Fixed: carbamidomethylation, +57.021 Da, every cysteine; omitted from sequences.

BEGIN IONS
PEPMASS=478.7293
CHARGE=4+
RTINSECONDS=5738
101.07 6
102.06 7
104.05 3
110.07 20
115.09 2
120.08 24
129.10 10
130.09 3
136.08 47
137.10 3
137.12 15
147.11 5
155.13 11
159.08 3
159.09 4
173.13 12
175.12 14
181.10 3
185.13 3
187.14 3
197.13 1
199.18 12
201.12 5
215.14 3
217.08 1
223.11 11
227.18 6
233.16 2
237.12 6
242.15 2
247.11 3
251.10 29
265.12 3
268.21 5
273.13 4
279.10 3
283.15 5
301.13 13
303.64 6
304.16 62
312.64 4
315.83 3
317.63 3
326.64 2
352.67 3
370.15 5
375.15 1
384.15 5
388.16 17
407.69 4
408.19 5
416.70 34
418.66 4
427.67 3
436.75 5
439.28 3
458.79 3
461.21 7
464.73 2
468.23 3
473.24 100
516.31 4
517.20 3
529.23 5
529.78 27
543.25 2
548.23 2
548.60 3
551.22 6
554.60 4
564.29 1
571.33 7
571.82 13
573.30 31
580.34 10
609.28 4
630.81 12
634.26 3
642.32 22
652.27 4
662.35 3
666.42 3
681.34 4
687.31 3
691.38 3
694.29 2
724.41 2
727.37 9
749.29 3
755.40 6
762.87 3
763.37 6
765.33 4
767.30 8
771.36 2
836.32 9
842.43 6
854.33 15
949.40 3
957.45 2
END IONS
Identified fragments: y1 175.12, y2 304.16, y4 548.23, y5(2+) 352.67, y6(2+) 416.70, y7(2+) 473.24, y7(3+) 315.83, y8(2+) 529.78, y9(2+) 573.30, y10(2+) 630.81, y11(2+) 681.34, y12(2+) 762.87, y13(3+) 554.60, b2 251.10, b3 388.16, b4 551.22, b5 652.27, b5(2+) 326.64, b6 767.30, b6(2+) 384.15, b7 854.33, b7(2+) 427.67, y5-NH3 687.31, y6-H2O(2+) 407.69, y6-NH3(2+) 408.19, y7-NH3(2+) 464.73, y9-H2O(2+) 564.29, b3-H2O 370.15, b5-H2O 634.26, b5-H2O(2+) 317.63, b6-H2O 749.29, b6-H2O(2+) 375.15, b7-H2O 836.32, b7-H2O(2+) 418.66, b8-H2O 949.40, a2 223.11, int(SL-CO) 173.13, int(LL-CO) 199.18, int(SL) 201.12, int(TD) 217.08, int(LL) 227.18, int(YT-CO) 237.12, int(LQ) 242.15, int(YT-H2O) 247.11, int(YT) 265.12, int(YH-CO) 273.13, int(YH) 301.13, int(QREN(+0.98)) 529.23, Q immonium 101.07, E immonium 102.06, H immonium 110.07, Y immonium 136.08, y12(2+) 13C 763.37
ID: SYHYTDSLLQREN(+0.98)ER
How sure: 99%
Elemental formula: C81H122N24O30; Calculated mass: 1910.8759 Da; Mass error: +6.4 ppm; Taxon: Homo sapiens; Neutral mass: 1910.888 Da

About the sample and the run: The origin of the sample is Homo sapiens. Sample conditions: material: prostate tissue (FFPE radical prostatectomy); extract: whole cell protein extract, SAX fractionated; method: Super-SILAC spike-in reference, Q Exactive. The digest was prepared with trypsin. Fragmented by HCD.